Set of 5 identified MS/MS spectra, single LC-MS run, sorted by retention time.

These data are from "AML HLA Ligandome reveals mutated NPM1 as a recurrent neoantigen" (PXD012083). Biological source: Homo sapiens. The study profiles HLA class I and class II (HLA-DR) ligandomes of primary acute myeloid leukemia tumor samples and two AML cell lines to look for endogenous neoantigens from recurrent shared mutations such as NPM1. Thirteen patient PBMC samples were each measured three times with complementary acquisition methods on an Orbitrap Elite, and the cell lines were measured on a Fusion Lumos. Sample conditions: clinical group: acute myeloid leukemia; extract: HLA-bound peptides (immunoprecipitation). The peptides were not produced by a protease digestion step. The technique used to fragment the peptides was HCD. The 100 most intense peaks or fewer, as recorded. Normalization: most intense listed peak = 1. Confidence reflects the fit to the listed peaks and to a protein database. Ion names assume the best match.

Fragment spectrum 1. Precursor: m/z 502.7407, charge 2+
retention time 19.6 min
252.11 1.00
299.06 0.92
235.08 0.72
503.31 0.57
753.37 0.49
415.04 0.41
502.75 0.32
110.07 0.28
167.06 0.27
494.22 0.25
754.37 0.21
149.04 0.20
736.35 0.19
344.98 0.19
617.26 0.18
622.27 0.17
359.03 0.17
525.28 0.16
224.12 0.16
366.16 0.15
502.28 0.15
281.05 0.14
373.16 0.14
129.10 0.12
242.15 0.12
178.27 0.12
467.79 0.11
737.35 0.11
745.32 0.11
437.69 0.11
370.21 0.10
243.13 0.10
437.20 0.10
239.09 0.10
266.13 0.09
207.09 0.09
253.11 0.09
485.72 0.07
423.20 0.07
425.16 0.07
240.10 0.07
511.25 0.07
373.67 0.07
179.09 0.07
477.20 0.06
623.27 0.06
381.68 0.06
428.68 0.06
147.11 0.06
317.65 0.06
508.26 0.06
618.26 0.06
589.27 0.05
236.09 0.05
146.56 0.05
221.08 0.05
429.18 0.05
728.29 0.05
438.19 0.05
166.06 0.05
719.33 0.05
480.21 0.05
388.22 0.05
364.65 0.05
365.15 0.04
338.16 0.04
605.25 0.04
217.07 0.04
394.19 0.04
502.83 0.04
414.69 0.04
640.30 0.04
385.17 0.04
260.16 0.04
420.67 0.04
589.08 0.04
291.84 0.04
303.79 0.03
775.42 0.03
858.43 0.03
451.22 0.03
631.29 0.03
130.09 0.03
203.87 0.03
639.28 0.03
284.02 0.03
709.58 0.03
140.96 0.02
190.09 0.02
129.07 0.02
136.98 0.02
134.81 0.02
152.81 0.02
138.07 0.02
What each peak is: 260.16 = y2+ +QL, 388.22 = y3+ +Q, 525.28 = y4+ +H, 753.37 = y6+ +PM, 252.11 = b2+ +NH, 480.21 = b4+ +PM, 617.26 = b5+ +H, 745.32 = b6+ +Q, 373.16 = b6++, 437.20 = b7++ +Q, 242.15 = y2-H2O+, 243.13 = y2-NH3+, 370.21 = y3-H2O+, 508.26 = y4-NH3+, 736.35 = y6-NH3+, 235.08 = b2-NH3+, 728.29 = b6-NH3+, 364.65 = b6-NH3++, 428.68 = b7-NH3++, 224.12 = a2+, 589.27 = a5+, 494.22 = p-NH3++, 266.13 = int(HQ), 366.16 = int(HPM), 394.19 = int(HQQ), 110.07 = immonium H, 236.09 = b2-NH3+ iso1, 253.11 = b2+ iso1, 373.67 = b6++ iso1, 429.18 = b7-NH3++ iso1, 618.26 = b5+ iso1, 737.35 = y6-NH3+ iso1, 754.37 = y6+ iso1
Match: NHPMHQQL [98%]
Modifications: none | Molecular formula: C42H65N15O12S | Protein match: Ankyrin repeat and KH domain-containing protein 1 (ANKHD1, Q8IWZ3) | Observed mass: 1003.467 Da | Stretches of unproven order: N1-H2, P3-M4

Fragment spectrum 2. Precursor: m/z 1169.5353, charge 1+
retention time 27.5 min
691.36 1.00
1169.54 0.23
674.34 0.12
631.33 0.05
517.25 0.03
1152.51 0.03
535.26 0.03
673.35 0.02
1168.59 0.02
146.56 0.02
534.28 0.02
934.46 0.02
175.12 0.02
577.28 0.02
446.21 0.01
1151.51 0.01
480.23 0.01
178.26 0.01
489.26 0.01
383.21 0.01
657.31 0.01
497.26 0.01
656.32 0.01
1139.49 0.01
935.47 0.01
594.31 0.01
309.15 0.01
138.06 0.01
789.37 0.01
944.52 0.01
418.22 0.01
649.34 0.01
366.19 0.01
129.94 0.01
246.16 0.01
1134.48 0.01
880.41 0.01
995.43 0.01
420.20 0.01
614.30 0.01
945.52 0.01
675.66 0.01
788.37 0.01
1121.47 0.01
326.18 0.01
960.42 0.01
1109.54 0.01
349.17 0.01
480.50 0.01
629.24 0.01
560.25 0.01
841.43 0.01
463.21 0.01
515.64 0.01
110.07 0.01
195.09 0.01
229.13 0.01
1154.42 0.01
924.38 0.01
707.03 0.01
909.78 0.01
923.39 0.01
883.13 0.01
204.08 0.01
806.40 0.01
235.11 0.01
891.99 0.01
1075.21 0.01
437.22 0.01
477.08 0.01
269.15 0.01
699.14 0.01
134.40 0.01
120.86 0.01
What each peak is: 175.12 = y1+ +R, 246.16 = y2+ +A, 383.21 = y3+ +H, 497.26 = y4+ +N, 594.31 = y5+ +P, 691.36 = y6+ +P, 806.40 = y7+ +D, 235.11 = b2+ +SF, 924.38 = b8+, 995.43 = b9+ +A, 577.28 = y5-NH3+, 674.34 = y6-NH3+, 788.37 = y7-H2O+, 789.37 = y7-NH3+, 1151.51 = p-H2O+, 1152.51 = p-NH3+, 1169.54 = p+, 309.15 = int(PPN), 420.20 = int(PNHA), 446.21 = int(PPNH), 517.25 = int(PPNHA), 110.07 = immonium H
Match: SFEDPPNHAR [90%]
Modifications: none | Molecular formula: C50H72N16O17 | Protein match: DNA (cytosine-5)-methyltransferase 1 (DNMT1, P26358) | Observed mass: 1168.528 Da | Stretches of unproven order: S1-F2

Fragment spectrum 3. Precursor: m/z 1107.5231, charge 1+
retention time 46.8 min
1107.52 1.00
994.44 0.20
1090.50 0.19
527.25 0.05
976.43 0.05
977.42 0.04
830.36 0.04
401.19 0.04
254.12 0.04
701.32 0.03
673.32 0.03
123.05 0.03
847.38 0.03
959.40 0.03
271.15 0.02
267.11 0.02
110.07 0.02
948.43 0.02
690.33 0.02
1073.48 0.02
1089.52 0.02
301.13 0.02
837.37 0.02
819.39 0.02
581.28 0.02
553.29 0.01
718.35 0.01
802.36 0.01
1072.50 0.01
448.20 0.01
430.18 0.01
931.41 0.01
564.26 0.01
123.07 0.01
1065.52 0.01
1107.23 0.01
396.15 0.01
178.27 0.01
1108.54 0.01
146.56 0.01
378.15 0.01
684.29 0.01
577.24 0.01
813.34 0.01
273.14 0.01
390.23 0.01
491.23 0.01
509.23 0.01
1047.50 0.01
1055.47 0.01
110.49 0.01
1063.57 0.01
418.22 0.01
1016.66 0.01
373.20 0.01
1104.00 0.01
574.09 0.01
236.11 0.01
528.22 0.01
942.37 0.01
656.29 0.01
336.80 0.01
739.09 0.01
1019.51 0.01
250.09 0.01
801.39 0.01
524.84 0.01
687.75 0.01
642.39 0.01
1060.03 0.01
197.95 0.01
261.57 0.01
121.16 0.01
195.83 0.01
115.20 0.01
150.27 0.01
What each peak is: 527.25 = y4+, 837.37 = y6+ +FY, 271.15 = b2+ +NR, 418.22 = b3+ +F, 581.28 = b4+ +Y, 718.35 = b5+ +H, 847.38 = b6+ +E, 976.43 = b7+ +E, 509.23 = y4-H2O+, 819.39 = y6-H2O+, 564.26 = b4-NH3+, 701.32 = b5-NH3+, 830.36 = b6-NH3+, 959.40 = b7-NH3+, 390.23 = a3+, 553.29 = a4+, 948.43 = a7+, 1089.52 = p-H2O+, 1090.50 = p-NH3+, 1107.52 = p+, 267.11 = int(HE), 273.14 = int(YH-CO), 301.13 = int(YH), 396.15 = int(HEE), 430.18 = int(YHE), 448.20 = int(FYH), 577.24 = int(FYHE), 110.07 = immonium H
Match: NRFYHEEL [99%]
Modifications: none | Molecular formula: C50H70N14O15 | Protein match: Splicing factor C9orf78 (C9orf78, Q9NZ63) | Observed mass: 1106.516 Da | Stretches of unproven order: N1-R2

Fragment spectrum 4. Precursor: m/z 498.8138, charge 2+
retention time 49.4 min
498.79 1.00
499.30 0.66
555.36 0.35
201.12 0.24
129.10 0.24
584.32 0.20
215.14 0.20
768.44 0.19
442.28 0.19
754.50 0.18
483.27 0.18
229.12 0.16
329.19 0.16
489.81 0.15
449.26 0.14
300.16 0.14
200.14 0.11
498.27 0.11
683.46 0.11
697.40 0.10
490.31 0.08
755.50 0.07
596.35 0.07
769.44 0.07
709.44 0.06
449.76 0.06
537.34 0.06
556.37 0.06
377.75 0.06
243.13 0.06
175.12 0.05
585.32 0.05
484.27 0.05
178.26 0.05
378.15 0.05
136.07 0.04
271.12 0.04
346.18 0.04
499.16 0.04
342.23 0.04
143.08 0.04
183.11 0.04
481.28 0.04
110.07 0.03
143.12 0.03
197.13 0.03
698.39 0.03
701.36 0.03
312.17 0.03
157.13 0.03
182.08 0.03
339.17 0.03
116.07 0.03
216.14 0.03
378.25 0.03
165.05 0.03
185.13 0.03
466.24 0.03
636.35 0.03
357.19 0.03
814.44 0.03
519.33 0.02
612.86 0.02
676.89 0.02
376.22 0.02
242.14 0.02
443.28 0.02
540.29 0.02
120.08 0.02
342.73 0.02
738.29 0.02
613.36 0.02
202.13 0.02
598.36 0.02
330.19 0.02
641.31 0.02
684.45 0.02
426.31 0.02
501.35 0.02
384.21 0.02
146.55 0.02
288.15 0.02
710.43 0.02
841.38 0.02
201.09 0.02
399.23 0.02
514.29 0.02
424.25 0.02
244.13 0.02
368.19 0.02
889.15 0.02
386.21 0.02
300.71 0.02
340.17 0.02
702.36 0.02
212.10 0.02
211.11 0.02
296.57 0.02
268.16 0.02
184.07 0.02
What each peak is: 175.12 = y1+ +R, 329.19 = y3+ +PG, 442.28 = y4+ +L, 555.36 = y5+ +L, 683.46 = y6+ +K, 342.23 = y6++, 754.50 = y7+ +A, 377.75 = y7++, 243.13 = b2+ +EI, 312.17 = y3-NH3+, 537.34 = b5-H2O+, 215.14 = a2+, 489.81 = p-H2O++, 426.31 = int(IAKL), 216.14 = a2+ iso1, 244.13 = b2+ iso1, 330.19 = y3+ iso1, 342.73 = y6++ iso1, 378.25 = y7++ iso1, 443.28 = y4+ iso1, 490.31 = p-H2O++ iso1, 684.45 = y6+ iso1, 755.50 = y7+ iso1
Match: EIAKLLPGR [98%]
Modifications: none | Molecular formula: C45H81N13O12 | Observed mass: 995.613 Da | Stretches of unproven order: E1-I2, P7-G8

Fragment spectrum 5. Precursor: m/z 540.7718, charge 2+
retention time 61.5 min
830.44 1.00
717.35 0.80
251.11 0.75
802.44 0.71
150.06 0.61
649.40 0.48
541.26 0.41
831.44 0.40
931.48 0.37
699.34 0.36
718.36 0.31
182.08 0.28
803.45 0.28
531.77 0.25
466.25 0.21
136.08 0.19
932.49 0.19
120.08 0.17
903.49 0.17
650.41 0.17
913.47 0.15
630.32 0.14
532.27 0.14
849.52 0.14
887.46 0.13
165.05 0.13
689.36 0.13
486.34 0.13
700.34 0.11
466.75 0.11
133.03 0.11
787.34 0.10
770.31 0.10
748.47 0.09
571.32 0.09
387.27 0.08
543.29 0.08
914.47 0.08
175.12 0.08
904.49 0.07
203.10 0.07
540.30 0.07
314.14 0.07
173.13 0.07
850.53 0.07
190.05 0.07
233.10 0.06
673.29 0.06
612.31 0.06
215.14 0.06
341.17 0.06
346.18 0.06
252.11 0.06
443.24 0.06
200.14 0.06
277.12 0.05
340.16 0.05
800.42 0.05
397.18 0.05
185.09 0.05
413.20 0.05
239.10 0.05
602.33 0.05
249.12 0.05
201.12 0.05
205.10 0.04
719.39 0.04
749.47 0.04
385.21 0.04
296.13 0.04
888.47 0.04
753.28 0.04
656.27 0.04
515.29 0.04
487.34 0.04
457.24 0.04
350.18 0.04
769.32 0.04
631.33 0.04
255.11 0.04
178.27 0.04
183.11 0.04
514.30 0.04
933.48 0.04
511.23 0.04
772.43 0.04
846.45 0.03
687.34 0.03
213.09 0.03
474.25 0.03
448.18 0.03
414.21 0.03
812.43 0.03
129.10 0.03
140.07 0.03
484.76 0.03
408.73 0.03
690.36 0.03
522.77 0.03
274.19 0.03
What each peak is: 150.06 = y1+ +M, 251.11 = y2+ +T, 543.29 = b5+, 630.32 = b6+ +S, 717.35 = b7+ +S, 830.44 = b8+ +L, 931.48 = b9+ +T, 466.25 = b9++, 233.10 = y2-H2O+, 346.18 = y3-H2O+, 474.25 = y9-H2O++, 255.11 = b2-NH3+, 612.31 = b6-H2O+, 699.34 = b7-H2O+, 350.18 = b7-H2O++, 812.43 = b8-H2O+, 913.47 = b9-H2O+, 457.24 = b9-H2O++, 515.29 = a5+, 602.33 = a6+, 689.36 = a7+, 802.44 = a8+, 903.49 = a9+, 531.77 = p-H2O++, 173.13 = int(LS-CO), 183.11 = int(LS-H2O), 201.12 = int(LS), 215.14 = int(LT), 252.11 = y2+ iso1, 466.75 = b9++ iso1, 532.27 = p-H2O++ iso1, 631.33 = b6+ iso1, 690.36 = a7+ iso1, 700.34 = b7-H2O+ iso1, 803.45 = a8+ iso1, 831.44 = b8+ iso1, 904.49 = a9+ iso1, 914.47 = b9-H2O+ iso1, 932.49 = b9+ iso1
Match: DRLSASSLTM [99%]
Modifications: none | Molecular formula: C43H77N13O17S | Protein match: Heterogeneous nuclear ribonucleoprotein U (HNRNPU, Q00839) | Observed mass: 1079.529 Da | Stretches of unproven order: D1-A5
Likely co-fragmented peptide: ETTVYVIVR, charge 2, m/z 540.31; its peaks: 175.12 = y1+, 274.19 = y2+, 387.27 = y3+, 486.34 = y4+, 649.40 = y5+, 748.47 = y6+, 849.52 = y7+